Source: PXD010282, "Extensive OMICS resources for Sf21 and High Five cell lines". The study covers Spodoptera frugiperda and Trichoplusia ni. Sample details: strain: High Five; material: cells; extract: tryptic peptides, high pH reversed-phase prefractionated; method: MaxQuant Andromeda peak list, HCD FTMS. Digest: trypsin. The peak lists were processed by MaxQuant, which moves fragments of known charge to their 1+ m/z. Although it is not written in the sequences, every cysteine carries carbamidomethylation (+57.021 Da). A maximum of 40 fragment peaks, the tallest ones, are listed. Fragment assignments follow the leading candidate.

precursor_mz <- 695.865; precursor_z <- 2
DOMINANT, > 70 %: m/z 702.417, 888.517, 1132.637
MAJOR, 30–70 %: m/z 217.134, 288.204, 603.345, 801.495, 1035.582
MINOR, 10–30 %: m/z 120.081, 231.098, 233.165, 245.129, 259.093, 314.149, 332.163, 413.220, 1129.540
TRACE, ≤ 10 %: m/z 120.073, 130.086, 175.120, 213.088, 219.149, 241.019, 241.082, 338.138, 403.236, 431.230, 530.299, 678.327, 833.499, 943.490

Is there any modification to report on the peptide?
The answer is no.

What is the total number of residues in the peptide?
Residues: 12.

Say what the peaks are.
175.120: y1 +R, 288.204: y2 +I, 403.236: y3 +D, 603.345: y5 +SL, 702.417: y6 +V, 801.495: y7 +V, 888.517: y8 +S, 1035.582: y9 +F, 1132.637: y10 +P, 259.093: b2 +EE, 241.082: b2-H2O, 338.138: b3-H2O, 231.098: a2, 217.134: internal-PF-CO, 245.129: internal-PF, 314.149: internal-PFS-H2O, 332.163: internal-PFS, 431.230: internal-PFSV, 530.299: internal-PFSVV, 120.081: F immonium

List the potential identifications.
1) EEPFSVVSLDIR (high)

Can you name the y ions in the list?
y1, y2, y3, y5, y6, y7, y8, y9 and y10.

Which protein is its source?
ubiquitinyl hydrolase 1 (LOC118263145, A0A9R0EYW5, Spodoptera frugiperda), residues 1698 to 1709; it is shared, with other genes numbering 2.

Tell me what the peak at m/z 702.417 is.
m/z 702.417 is assigned as y6, that is, the last 6 residues (VSLDIR), charge 1+.

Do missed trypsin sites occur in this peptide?
No missed cleavages.